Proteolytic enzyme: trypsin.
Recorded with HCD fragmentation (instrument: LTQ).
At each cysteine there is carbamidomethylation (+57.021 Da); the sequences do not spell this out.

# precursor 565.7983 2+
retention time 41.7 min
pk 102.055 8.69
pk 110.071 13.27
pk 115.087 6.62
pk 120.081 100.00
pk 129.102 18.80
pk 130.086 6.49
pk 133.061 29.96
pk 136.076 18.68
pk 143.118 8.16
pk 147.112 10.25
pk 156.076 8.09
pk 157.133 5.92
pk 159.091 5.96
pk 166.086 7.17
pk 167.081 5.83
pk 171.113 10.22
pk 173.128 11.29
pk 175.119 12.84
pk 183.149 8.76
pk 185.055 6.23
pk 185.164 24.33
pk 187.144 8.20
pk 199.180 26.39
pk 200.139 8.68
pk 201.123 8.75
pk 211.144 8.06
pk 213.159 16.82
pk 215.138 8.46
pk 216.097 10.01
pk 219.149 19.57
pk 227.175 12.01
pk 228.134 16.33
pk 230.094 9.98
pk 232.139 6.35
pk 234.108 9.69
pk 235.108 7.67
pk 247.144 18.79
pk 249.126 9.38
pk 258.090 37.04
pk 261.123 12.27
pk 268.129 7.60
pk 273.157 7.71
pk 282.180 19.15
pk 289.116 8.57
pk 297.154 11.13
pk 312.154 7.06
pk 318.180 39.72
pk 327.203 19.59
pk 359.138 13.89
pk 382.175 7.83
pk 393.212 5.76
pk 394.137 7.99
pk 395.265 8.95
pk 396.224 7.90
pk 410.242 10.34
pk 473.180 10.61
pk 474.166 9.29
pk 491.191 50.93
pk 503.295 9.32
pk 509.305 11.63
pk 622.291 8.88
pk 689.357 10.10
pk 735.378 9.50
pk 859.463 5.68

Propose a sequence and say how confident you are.
VLNLSIPCTN
Probability correct: 99%

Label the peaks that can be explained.
133.061 = y1, 185.164 = a2, 213.159 = b2, 216.097 = y2-18, 234.108 = y2, 327.203 = b3, 359.138 = internal PCT, 394.137 = y3, 473.180 = y4-18, 474.166 = y4-17, 491.191 = y4, 509.305 = b5-18

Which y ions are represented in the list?
y1, y2, y3 and y4.